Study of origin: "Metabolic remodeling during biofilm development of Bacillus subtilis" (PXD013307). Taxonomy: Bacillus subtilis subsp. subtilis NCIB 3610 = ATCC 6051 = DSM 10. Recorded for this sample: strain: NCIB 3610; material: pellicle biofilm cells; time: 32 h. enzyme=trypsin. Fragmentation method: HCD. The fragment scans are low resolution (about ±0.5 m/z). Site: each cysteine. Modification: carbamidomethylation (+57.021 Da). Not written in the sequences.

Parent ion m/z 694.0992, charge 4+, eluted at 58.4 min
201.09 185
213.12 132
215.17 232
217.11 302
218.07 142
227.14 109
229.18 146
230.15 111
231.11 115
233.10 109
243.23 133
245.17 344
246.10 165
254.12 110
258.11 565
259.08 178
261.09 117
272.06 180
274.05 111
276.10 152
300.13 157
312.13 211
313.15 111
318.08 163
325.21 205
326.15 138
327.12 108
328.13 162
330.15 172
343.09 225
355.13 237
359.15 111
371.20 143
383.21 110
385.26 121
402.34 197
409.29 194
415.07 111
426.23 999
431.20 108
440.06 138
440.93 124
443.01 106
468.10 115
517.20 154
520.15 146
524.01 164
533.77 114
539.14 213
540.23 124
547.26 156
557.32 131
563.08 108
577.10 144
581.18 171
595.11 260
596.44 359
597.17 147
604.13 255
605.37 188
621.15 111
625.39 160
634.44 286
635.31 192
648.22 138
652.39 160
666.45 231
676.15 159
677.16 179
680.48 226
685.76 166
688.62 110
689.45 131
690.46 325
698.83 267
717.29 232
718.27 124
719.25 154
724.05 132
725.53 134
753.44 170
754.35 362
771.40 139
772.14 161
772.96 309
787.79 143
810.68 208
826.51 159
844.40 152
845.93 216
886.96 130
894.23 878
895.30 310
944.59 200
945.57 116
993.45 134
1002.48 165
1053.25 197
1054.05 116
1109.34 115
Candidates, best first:
1. ADAISVLTDTPFFQGENSYLSDVKR, 0.70
2. ADALSVLTDTPFFQGENSYLSDVKR, 0.30
I/L variants: identical fragment masses.
Annotation for the first candidate: 402.34 [y3 +VKR]; 517.20 [y4 +D]; 604.13 [y5 +S]; 717.29 [y6 +L]; 894.23 [y15^2]; 596.44 [y15^3]; 944.59 [y16^2 +T]; 772.96 [y20^3]; 258.11 [b3 +ADA]; 371.20 [b4 +I]; 557.32 [b6 +SV]; 771.40 [b8 +LT]; 754.35 [b14^2]; 539.14 [b6-H2O]; 718.27 [y6+i]